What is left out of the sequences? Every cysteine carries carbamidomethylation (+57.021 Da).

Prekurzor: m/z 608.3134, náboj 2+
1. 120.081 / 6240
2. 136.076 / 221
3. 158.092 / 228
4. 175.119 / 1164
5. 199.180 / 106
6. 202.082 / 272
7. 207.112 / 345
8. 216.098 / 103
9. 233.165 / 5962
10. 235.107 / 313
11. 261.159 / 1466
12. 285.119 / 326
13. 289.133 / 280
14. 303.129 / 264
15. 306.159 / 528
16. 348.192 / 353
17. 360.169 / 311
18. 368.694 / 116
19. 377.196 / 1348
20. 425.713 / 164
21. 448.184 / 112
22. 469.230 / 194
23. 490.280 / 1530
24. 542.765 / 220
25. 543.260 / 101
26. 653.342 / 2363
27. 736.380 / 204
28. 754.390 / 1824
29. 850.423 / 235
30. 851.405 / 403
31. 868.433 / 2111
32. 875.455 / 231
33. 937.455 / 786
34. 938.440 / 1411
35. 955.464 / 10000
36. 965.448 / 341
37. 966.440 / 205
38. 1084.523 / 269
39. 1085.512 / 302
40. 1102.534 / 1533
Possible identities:
* LFSNTYLAMR (firm)
Mods: none
Molecular formula: C55H86N14O15S
Monoisotopic mass: 1214.6118 Da
Error: +0.4 ppm
Matched intensity: 98%
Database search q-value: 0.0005
Residues whose order the peaks leave open: none
Assignments: 955.464: y8 | 120.081: imm. F | 233.165: a2 | 653.342: y5 | 868.433: y7 | 754.390: y6 | 1102.534: y9 | 490.280: y4 | 261.159: b2 | 938.440: y8-NH3 | 377.196: y3 | 175.119: y1 | 937.455: y8-H2O | 306.159: y2 | 851.405: y7-NH3 | 348.192: b3 | 207.112: FS-CO internal | 285.119: SNT-H2O internal | 235.107: FS internal | 360.169: y3-NH3 | 1085.512: y9-NH3 | 289.133: y2-NH3 | 202.082: SN internal | 1084.523: y9-H2O | 303.129: SNT internal | 850.423: y7-H2O | 158.092: y1-NH3 | 136.076: imm. Y | 542.765: y9-H2O^2+ | 736.380: y6-H2O | 469.230: y8-H2O^2+ | 425.713: y7-H2O^2+ | 368.694: y6-H2O^2+ | 216.098: NT internal | 543.260: y9-NH3^2+

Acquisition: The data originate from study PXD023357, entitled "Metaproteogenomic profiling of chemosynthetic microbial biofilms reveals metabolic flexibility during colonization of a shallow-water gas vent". Metaproteogenomic study of filamentous chemosynthetic microbial biofilms at a shallow-water CO2/H2S gas vent, comparing a young biofilm (grown 4 days on glass slides) with an established filament community on rocks. One sample of each stage was analysed by label-free metaproteomics, with metagenomes used for protein identification. Conditions of this sample: organism: microbial mat metagenome (Epsilon- and Gammaproteobacteria); material: filamentous microbial biofilm; setting: shallow-water marine gas vent, about 3 m depth; extract: total protein, Laemmli buffer and urea, in-gel trypsin digest; method: label-free nanoLC-MS/MS, C18, Q Exactive HF, data-dependent acquisition. Protease: trypsin.